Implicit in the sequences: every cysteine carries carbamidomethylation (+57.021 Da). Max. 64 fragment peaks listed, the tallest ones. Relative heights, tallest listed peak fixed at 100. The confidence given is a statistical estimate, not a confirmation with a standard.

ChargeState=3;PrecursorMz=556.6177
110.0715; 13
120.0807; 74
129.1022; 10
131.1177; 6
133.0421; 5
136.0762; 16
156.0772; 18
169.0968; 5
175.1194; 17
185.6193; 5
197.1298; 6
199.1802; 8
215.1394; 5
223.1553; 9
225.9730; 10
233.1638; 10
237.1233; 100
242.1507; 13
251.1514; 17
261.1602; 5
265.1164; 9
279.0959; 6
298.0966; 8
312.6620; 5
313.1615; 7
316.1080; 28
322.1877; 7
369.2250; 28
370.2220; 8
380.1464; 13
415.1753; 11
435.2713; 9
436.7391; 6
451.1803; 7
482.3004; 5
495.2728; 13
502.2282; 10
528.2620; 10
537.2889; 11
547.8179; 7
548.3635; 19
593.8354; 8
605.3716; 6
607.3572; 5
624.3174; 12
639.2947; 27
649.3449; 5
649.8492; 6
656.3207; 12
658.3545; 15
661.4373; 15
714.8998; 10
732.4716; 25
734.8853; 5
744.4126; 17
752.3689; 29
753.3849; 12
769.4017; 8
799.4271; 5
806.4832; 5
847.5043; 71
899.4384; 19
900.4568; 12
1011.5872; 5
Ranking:
* HIPFEQFIQLVCH 99%
Elemental formula: C78H114N20O19S
Precursor mass error: +1.4 ppm
Explained intensity: 36%
Bonds covered: 10 of 12
Stretches of unproven order: H1-I2, P3-F4
Peaks accounted for: 110.07 imm(H), 120.08 imm(F), 133.04 imm(C(cam)), 156.08 y(1), 223.16 a(2), 251.15 b(2), 298.10 y(2)-H2O, 312.66 b(5)²⁺, 316.11 y(2), 415.18 y(3), 495.27 b(4), 502.23 internal-PFEQ, 528.26 y(4), 624.32 b(5), 639.29 y(5)-NH3, 656.32 y(5), 752.37 b(6), 769.40 y(6), 899.44 b(7)

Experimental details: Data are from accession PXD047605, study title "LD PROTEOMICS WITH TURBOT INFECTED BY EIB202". organism=Scophthalmus maximus. Liver homogenised in sucrose buffer, lipid droplets purified by ultracentrifugation and washing, proteins extracted; 4D label-free LC-MS/MS on Q Exactive HF. Sample details: material: liver lipid droplets; time: 48 hours post-injection; treatment: PBS injection (control). Proteolysis was carried out with trypsin. Setup: Q Exactive HF, HCD.